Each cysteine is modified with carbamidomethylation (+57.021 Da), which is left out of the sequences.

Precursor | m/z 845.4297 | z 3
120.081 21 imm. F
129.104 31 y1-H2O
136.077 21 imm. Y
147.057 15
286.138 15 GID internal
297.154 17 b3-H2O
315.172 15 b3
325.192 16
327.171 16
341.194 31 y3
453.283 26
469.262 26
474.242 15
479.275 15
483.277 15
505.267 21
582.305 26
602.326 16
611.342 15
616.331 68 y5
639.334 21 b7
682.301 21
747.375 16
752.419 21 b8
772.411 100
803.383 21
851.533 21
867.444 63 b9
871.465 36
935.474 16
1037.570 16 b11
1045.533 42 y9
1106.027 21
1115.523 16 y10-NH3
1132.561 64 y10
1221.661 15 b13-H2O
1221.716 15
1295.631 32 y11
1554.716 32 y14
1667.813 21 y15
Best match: (+42.01)-SKGPAVGIDLGTTYSCVGIFQHGK (0.90)
Mass error: +1.5 ppm
Cleavages seen: 11 of 23
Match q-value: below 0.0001

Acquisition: Sample: Cyprinus carpio. enzyme=trypsin. Spectrometer: TripleTOF 5600.